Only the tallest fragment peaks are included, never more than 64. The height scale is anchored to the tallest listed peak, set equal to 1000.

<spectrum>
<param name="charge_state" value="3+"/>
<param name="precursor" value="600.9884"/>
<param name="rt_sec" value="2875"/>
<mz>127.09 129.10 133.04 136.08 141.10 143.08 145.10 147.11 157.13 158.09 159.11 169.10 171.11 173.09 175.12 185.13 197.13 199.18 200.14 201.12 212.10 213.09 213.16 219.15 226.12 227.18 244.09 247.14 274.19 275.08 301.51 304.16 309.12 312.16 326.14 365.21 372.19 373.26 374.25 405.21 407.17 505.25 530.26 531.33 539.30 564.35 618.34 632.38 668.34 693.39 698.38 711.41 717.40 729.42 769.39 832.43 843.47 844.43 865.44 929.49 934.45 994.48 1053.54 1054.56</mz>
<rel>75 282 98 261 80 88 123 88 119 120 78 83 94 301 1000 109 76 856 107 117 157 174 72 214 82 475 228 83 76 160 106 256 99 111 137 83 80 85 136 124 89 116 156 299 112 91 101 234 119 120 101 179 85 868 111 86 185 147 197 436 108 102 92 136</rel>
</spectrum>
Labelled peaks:
- imm. C(cam), 133.04
- y1-17, 158.09
- y1, 175.12
- a2, 199.18
- int. TV, 201.12
- int. NP, 212.10
- int. FV-28, 219.15
- b2, 227.18
- int. FV, 247.14
- y2, 274.19
- int. C[Carbamidomethyl]N, 275.08
- int. NPN, 326.14
- y7(2+), 365.21
- y3, 373.26
- b3, 374.25
- int. FVC[Carbamidomethyl], 407.17
- y5, 531.33
- y6, 632.38
- y7-18, 711.41
- y7, 729.42
- y8, 843.47
- b7, 844.43
- y10, 1054.56
Plausible peptides:
* LIFVC[Carbamidomethyl]NPNNPTGTVVR, near certain
PTMs: carbamidomethylation on C5; Formula: C79H129N23O23S; Theoretical neutral mass: 1799.9352 Da; Precursor error: +4.5 ppm; Cleavages seen: 11 of 15; Protein's organism: Streptomyces peucetius; Residues the ladder does not order: V4-N6, G12-T13

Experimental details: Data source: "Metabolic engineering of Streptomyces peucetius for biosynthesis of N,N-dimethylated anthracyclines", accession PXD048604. Source organism: Streptomyces peucetius subsp. caesius. Peptides were produced with trypsin as the protease. The instrument in this experiment was Q Exactive HF; ions were fragmented by HCD.